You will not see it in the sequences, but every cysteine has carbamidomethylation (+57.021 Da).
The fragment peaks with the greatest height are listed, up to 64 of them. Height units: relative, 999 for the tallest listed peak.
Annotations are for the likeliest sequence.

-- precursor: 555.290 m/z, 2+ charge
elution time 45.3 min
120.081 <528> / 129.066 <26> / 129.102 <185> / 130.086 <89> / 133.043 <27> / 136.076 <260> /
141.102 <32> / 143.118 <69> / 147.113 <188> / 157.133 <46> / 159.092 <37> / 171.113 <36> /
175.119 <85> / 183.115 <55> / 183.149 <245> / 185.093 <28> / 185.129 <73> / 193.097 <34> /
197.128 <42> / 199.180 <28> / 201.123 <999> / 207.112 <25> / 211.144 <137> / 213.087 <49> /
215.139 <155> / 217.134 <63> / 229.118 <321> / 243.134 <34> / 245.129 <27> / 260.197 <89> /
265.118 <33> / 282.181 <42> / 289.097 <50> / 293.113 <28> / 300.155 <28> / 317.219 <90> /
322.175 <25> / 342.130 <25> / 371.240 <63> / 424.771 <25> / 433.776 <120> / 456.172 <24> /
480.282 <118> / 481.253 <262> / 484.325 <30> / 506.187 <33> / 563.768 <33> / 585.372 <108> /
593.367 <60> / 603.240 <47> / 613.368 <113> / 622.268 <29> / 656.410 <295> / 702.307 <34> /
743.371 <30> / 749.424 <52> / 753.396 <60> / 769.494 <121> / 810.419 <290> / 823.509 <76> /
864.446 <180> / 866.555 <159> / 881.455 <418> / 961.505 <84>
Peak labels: 147.113 = y1; 260.197 = y2; 317.219 = y3; 480.282 = y4; 593.367 = y5; 753.396 = y6; 810.419 = y7; 881.455 = y8; 229.118 = b2; 300.155 = b3; 129.102 = y1-H2O; 130.086 = y1-NH3; 201.123 = a2; 129.066 = internal-AG; 143.118 = internal-GI-CO; 157.133 = internal-LA-CO; 171.113 = internal-GI; 185.129 = internal-LA; 289.097 = internal-AGC; 133.043 = immonium C(cam); 136.076 = immonium Y
Ranking:
1. DLAGCIYGIK: 99%
Molecular formula: C49H80N12O15S; Theoretical neutral mass: 1108.5587 Da; Share of listed intensity explained: 49%; Stretches of unproven order: D1-L2

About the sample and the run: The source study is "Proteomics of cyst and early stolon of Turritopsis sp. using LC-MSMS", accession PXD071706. Recorded for this sample: organism: Turritopsis sp; material: early stolon; treatment: mechanical injury. Proteolysis: trypsin. Instrument and fragmentation method: LTQ Orbitrap, HCD.